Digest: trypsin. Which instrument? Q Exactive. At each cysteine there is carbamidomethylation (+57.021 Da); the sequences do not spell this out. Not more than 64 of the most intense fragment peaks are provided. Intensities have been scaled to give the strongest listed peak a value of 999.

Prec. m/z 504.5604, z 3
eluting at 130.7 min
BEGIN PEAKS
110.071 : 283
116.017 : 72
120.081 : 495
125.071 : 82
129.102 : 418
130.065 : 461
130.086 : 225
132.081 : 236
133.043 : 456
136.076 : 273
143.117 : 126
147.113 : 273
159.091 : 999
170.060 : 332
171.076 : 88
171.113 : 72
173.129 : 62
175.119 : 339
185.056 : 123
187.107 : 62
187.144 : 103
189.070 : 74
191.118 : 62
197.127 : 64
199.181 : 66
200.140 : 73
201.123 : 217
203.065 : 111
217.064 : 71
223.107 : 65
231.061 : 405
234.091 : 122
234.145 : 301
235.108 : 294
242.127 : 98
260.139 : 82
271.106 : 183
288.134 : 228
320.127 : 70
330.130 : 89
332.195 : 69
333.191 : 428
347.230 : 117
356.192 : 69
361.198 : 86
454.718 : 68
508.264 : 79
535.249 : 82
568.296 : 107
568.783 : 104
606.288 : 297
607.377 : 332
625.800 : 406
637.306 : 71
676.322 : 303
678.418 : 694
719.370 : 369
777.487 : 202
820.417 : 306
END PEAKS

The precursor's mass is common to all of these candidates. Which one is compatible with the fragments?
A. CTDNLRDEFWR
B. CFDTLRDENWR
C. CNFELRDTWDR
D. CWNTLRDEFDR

Candidate A, CTDNLRDEFWR.

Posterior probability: 0.99
Fragment assignments: 159.091 (Imm-W), 120.081 (Imm-F), 133.043 (a1), 625.800 (y9(2+)), 175.119 (y1), 676.322 (y10(2+)), 234.091 (a2), 568.296 (y8(2+)), 361.198 (y2), 508.264 (y3), 637.306 (y4), 454.718 (y6(2+))